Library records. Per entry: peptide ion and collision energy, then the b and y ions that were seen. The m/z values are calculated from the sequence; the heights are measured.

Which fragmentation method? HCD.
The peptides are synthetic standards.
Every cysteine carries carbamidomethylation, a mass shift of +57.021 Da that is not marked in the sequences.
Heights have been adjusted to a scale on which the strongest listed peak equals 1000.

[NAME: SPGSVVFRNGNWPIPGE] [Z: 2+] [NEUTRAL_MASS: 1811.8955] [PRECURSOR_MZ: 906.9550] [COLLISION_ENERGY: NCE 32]
m/z=185.09, int=160, ann=b2
m/z=242.11, int=390, ann=b3
m/z=329.15, int=430, ann=b4
m/z=428.21, int=510, ann=b5
m/z=527.28, int=330, ann=b6
m/z=674.35, int=90, ann=b7
m/z=812.39, int=30, ann=y7
m/z=863.44, int=90, ann=y16++
m/z=1139.56, int=640, ann=y10
m/z=1286.63, int=1000, ann=y11
m/z=1385.70, int=780, ann=y12
m/z=1484.76, int=130, ann=y13
m/z=1571.80, int=70, ann=y14
m/z=1628.82, int=80, ann=y15
//

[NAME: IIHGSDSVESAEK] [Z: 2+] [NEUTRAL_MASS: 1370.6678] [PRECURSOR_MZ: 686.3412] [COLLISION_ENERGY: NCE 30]
m/z=147.11, int=50, ann=y1
m/z=227.18, int=20, ann=b2
m/z=276.16, int=30, ann=y2
m/z=347.19, int=20, ann=y3
m/z=364.23, int=150, ann=b3
m/z=421.26, int=20, ann=b4
m/z=434.22, int=60, ann=y4
m/z=563.27, int=20, ann=y5
m/z=573.26, int=1000, ann=y11++
m/z=629.80, int=110, ann=y12++
m/z=749.37, int=20, ann=y7
m/z=864.39, int=20, ann=y8
m/z=938.46, int=20, ann=b9
m/z=951.43, int=50, ann=y9
m/z=1008.45, int=260, ann=y10
m/z=1145.51, int=110, ann=y11
m/z=1225.57, int=20, ann=b12
//

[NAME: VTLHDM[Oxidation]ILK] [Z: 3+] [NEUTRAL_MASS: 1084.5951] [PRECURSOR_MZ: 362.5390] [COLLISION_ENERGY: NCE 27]
m/z=147.11, int=270, ann=y1
m/z=187.14, int=570, ann=y3++
m/z=201.12, int=90, ann=b2
m/z=260.20, int=120, ann=y2
m/z=318.18, int=10, ann=y5++
m/z=357.17, int=10, ann=b6++
m/z=373.28, int=30, ann=y3
m/z=386.70, int=1000, ann=y6++
m/z=443.25, int=330, ann=y7++
m/z=493.77, int=630, ann=y8++
m/z=520.32, int=60, ann=y4
m/z=635.34, int=280, ann=y5
m/z=713.33, int=30, ann=b6
m/z=772.40, int=410, ann=y6
m/z=826.41, int=10, ann=b7
//

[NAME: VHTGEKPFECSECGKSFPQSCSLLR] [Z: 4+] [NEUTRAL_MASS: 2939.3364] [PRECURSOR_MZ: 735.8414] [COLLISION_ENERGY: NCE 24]
m/z=237.13, int=700, ann=b2
m/z=480.75, int=200, ann=y8++
m/z=868.39, int=100, ann=y22+++
m/z=902.08, int=1000, ann=y23+++
m/z=960.49, int=200, ann=y8
//

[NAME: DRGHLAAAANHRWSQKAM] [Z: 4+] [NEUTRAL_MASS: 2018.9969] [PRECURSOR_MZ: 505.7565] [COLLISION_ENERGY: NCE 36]
m/z=150.06, int=480, ann=y1
m/z=156.08, int=20, ann=b4+++
m/z=221.10, int=130, ann=y2
m/z=233.61, int=240, ann=b4++
m/z=272.14, int=20, ann=b2
m/z=290.15, int=450, ann=b5++
m/z=325.67, int=390, ann=b6++
m/z=349.19, int=60, ann=y3
m/z=361.19, int=240, ann=b7++
m/z=372.19, int=10, ann=b11+++
m/z=396.71, int=100, ann=b8++
m/z=410.20, int=10, ann=y10+++
m/z=424.22, int=40, ann=b12+++
m/z=432.23, int=50, ann=b9++
m/z=433.88, int=20, ann=y11+++
m/z=453.73, int=20, ann=y7++
m/z=457.56, int=30, ann=y12+++
m/z=466.22, int=1000, ann=b4
m/z=477.25, int=40, ann=y4
m/z=481.24, int=30, ann=y13+++
m/z=486.25, int=30, ann=b13+++
m/z=515.26, int=30, ann=b14+++
m/z=518.94, int=20, ann=y14+++
m/z=557.95, int=60, ann=b15+++
m/z=564.28, int=60, ann=y5
m/z=579.30, int=110, ann=b5
m/z=600.64, int=70, ann=b16+++
m/z=614.80, int=50, ann=y10++
m/z=624.32, int=50, ann=b17+++
m/z=635.83, int=100, ann=b12++
m/z=650.34, int=140, ann=b6
m/z=685.84, int=200, ann=y12++
m/z=721.37, int=160, ann=b7
m/z=772.38, int=20, ann=b14++
m/z=836.41, int=30, ann=b15++
m/z=1043.52, int=10, ann=y8
//

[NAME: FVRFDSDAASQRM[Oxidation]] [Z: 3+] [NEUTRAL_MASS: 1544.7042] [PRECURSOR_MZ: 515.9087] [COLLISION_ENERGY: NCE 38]
m/z=166.05, int=80, ann=y1
m/z=247.14, int=80, ann=b2
m/z=269.13, int=90, ann=y4++
m/z=304.64, int=20, ann=y5++
m/z=322.15, int=120, ann=y2
m/z=333.17, int=60, ann=b5++
m/z=376.69, int=20, ann=b6++
m/z=403.25, int=120, ann=b3
m/z=434.20, int=90, ann=b7++
m/z=450.21, int=230, ann=y3
m/z=469.72, int=10, ann=b8++
m/z=537.24, int=830, ann=y4
m/z=550.31, int=30, ann=b4
m/z=608.28, int=380, ann=y5
m/z=650.29, int=20, ann=y11++
m/z=665.34, int=270, ann=b5
m/z=679.32, int=70, ann=y6
m/z=752.37, int=100, ann=b6
m/z=794.35, int=10, ann=y7
m/z=867.40, int=1000, ann=b7
m/z=938.44, int=210, ann=b8
m/z=1009.47, int=30, ann=b9
//

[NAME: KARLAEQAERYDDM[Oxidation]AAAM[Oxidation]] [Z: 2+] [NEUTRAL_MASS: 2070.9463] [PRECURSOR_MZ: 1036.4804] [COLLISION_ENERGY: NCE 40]
m/z=166.05, int=100, ann=y1
m/z=200.14, int=20, ann=b2
m/z=237.09, int=60, ann=y2
m/z=356.24, int=150, ann=b3
m/z=469.32, int=20, ann=b4
m/z=499.27, int=30, ann=b9++
m/z=540.36, int=40, ann=b5
m/z=577.33, int=190, ann=b10++
m/z=658.86, int=30, ann=b11++
m/z=669.40, int=170, ann=b6
m/z=716.37, int=780, ann=b12++
m/z=773.88, int=1000, ann=b13++
m/z=797.46, int=60, ann=b7
m/z=868.50, int=50, ann=b8
m/z=997.54, int=140, ann=b9
//

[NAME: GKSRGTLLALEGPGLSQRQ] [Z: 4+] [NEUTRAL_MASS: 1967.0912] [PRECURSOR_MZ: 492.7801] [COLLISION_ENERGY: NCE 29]
m/z=147.08, int=60, ann=y1
m/z=259.64, int=80, ann=y4++
m/z=303.18, int=70, ann=y2
m/z=316.18, int=40, ann=y5++
m/z=350.71, int=20, ann=b7++
m/z=376.22, int=20, ann=b11+++
m/z=393.22, int=380, ann=y7++
m/z=407.25, int=100, ann=b8++
m/z=421.73, int=90, ann=y8++
m/z=431.24, int=210, ann=y3
m/z=442.77, int=380, ann=b9++
m/z=484.28, int=30, ann=b15+++
m/z=499.31, int=380, ann=b10++
m/z=513.29, int=20, ann=b16+++
m/z=518.27, int=1000, ann=y4
m/z=563.83, int=140, ann=b11++
m/z=587.33, int=10, ann=b6
m/z=592.34, int=440, ann=b12++
m/z=631.35, int=160, ann=y5
m/z=640.87, int=30, ann=b13++
m/z=669.38, int=270, ann=b14++
m/z=688.37, int=350, ann=y6
m/z=700.41, int=30, ann=b7
m/z=725.92, int=30, ann=b15++
m/z=785.43, int=60, ann=y7
m/z=813.49, int=60, ann=b8
m/z=842.45, int=40, ann=y8
m/z=884.53, int=90, ann=b9
m/z=997.62, int=30, ann=b10
m/z=1126.66, int=20, ann=b11
m/z=1183.68, int=30, ann=b12
//

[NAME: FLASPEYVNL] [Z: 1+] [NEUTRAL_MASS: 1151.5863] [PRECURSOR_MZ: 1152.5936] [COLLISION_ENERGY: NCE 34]
m/z=132.10, int=30, ann=y1
m/z=246.14, int=440, ann=y2
m/z=261.16, int=1000, ann=b2
m/z=332.20, int=530, ann=b3
m/z=345.21, int=70, ann=y3
m/z=419.23, int=370, ann=b4
m/z=508.28, int=130, ann=y4
m/z=516.28, int=100, ann=b5
m/z=645.32, int=210, ann=b6
m/z=734.37, int=680, ann=y6
m/z=808.39, int=200, ann=b7
m/z=821.40, int=70, ann=y7
m/z=907.46, int=120, ann=b8
//